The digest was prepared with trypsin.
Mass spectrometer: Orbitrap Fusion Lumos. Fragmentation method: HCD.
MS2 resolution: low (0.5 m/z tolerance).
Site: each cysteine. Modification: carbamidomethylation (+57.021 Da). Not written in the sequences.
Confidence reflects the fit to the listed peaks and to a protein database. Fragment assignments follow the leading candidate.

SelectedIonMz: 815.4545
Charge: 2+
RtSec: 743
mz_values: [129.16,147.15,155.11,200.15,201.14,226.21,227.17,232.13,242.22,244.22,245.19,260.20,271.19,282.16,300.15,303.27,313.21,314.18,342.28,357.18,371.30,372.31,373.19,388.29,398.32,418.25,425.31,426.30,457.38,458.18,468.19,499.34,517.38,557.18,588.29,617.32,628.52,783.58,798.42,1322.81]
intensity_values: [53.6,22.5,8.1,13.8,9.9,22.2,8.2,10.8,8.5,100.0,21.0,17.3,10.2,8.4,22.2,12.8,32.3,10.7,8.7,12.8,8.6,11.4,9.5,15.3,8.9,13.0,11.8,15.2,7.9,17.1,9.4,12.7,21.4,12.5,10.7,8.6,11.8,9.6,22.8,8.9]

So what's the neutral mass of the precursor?
1628.894 Da = 2 × (m/z − 1.00728).

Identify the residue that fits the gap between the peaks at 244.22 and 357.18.
Subtraction gives 112.96, which matches the residue mass of leucine or isoleucine (L/I) (113.08).

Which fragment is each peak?
| m/z | ion |
|---|---|
| 147.15 | y1 |
| 244.22 | y2 |
| 357.18 | y3 |
| 458.18 | y4 |
| 200.15 | b2 |
| 271.19 | b3 |
| 342.28 | b4 |
| 129.16 | y1-H2O |
| 226.21 | y2-H2O |
| 457.38 | b9-H2O²⁺ |

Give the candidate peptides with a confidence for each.
KAAAM[Oxidation]ANKELQTIPK
Posterior probability: 0.99
Alternative assignments: none close

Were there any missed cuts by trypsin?
The missed-cleavage count is 2, with no cut after K1 and K8.

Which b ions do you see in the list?
b2, b3 and b4.

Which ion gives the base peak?
The m/z 244.22 peak is y2, meaning the last 2 residues (PK), charge 1+.